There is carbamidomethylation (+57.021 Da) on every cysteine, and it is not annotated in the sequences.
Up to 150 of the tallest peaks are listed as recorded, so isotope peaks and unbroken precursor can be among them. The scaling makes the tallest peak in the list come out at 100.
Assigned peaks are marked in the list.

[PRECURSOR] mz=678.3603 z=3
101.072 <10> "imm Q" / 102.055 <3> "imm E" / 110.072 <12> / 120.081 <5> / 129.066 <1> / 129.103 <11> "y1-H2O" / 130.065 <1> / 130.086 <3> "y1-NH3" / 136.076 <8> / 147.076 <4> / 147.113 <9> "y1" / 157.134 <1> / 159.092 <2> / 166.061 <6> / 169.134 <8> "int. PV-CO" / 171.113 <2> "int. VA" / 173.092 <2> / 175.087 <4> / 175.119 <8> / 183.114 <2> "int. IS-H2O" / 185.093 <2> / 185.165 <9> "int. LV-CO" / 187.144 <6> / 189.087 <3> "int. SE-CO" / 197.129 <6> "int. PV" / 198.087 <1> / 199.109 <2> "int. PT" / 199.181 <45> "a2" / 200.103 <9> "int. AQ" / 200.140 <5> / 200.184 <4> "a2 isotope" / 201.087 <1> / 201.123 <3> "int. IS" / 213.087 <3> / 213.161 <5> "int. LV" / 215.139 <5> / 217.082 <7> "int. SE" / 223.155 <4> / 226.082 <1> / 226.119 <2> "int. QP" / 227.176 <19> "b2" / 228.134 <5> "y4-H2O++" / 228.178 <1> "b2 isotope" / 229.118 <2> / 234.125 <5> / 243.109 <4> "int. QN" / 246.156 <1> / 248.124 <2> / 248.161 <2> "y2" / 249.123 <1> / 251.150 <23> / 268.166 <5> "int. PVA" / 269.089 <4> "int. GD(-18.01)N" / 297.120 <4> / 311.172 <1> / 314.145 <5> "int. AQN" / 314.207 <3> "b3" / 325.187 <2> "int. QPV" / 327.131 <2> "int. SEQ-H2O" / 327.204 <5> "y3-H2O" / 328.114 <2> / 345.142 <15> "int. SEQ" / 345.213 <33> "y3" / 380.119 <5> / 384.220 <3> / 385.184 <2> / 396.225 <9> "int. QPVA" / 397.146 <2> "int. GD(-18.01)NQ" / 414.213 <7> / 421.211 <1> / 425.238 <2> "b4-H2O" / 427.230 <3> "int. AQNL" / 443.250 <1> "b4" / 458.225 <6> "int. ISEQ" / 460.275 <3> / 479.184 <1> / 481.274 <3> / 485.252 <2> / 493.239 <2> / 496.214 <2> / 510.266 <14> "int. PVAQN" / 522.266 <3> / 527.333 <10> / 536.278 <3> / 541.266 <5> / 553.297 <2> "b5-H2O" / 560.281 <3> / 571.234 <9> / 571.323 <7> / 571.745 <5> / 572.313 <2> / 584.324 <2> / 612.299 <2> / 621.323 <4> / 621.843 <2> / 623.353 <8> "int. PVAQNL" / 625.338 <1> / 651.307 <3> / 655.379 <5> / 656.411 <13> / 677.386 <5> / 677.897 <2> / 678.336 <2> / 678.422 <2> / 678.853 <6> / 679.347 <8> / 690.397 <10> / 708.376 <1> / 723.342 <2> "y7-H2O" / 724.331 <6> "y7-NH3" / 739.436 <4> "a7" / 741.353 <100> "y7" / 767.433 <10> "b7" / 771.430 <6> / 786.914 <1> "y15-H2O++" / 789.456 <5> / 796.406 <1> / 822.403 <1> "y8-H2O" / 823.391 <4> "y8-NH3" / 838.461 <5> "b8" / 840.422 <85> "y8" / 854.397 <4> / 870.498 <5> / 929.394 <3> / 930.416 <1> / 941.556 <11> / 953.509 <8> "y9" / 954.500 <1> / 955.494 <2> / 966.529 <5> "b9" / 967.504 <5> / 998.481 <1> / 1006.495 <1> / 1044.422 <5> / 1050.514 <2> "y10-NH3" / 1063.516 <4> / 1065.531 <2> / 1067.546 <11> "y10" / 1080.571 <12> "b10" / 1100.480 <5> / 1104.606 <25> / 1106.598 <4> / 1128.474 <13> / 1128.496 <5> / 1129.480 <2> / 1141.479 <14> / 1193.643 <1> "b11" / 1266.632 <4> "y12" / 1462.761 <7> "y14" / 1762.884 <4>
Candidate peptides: {"LISEQPVAQNLVGD(-18.01)NQPTK": "80%"}
Measured neutral mass: 2032.059 Da

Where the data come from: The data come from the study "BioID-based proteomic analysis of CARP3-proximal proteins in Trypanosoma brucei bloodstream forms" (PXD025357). The sample was obtained from Trypanosoma brucei. Sample conditions: material: cells; time: bloodstream form. Proteins were digested with trypsin. Measured on Q Exactive. Where isotope peaks gave a fragment's charge, it was converted to its singly charged m/z.